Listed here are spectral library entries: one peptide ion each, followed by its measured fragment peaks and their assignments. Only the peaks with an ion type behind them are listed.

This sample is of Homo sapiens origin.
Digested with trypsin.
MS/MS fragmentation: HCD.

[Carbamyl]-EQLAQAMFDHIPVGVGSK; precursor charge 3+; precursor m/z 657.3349
101.0719; 622 immonium Q
102.0558; 491 immonium E
104.0537; 112 immonium M
110.0722; 125 immonium H
120.0817; 665 immonium F
129.1028; 333 y1-H2O
130.0868; 138 y1-NH3
145.0616; 366 a1
147.1135; 286 y1
157.1345; 87 int. LA-CO
173.0566; 577 b1
183.1504; 234 int. IP-CO
185.1293; 91 int. LA
197.1290; 128 int. PV
200.1042; 206 int. AQ
211.1448; 185 int. IP
271.1402; 149 int. AQA
273.1200; 79 a2
284.0885; 123 b2-NH3
291.1679; 255 y3
301.1155; 724 b2
313.1880; 97 y7-H2O++
414.1985; 158 b3
447.2583; 207 y5
578.3125; 109 y11++
625.3673; 82 y7-H2O
643.3792; 1000 y7
643.8278; 146 y12++
679.3497; 271 y13++
734.3791; 166 y14-H2O++
734.8705; 256 y14-NH3++
743.3766; 213 y14++
756.4614; 140 y8
778.8997; 687 y15++
835.4410; 308 y16++
893.5215; 97 y9
1008.5471; 104 y10
1155.6118; 125 y11
Probability correct: 99%

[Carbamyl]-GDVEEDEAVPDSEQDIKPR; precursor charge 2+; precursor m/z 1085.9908
175.1193; 37 y1
201.0874; 23 int. EA
216.0610; 44 b2
229.1185; 18 int. VE
245.0774; 30 int. ED
259.0918; 44 int. EE
272.1716; 110 y2
287.1349; 134 a3
298.1041; 19 int. DEA-H2O
312.1555; 19 int. VPD
315.1296; 325 b3
316.1145; 40 int. DEA
344.1465; 21 int. DVE
356.1089; 59 int. EED-H2O
357.1761; 108 int. QDI
358.1620; 20 int. VEE
374.1194; 71 int. EED
400.2665; 87 y3
444.1718; 251 b4
473.1893; 28 int. DVEE
503.1610; 59 int. EEDE
513.3501; 159 y4
573.2141; 99 b5
592.7984; 54 y10++
670.2327; 22 b6-H2O
672.2466; 61 int. PDSEQD
688.2400; 87 b6
756.4363; 44 y6
817.2850; 85 b7
888.3249; 23 b8
972.5108; 191 y8
1166.5781; 29 y10-H2O
1167.5665; 50 y10-NH3
1184.5898; 1000 y10
1283.6554; 111 y11
1354.6954; 92 y12
1483.7386; 43 y13
1598.7727; 66 y14
1727.8140; 52 y15
Probability correct: 99%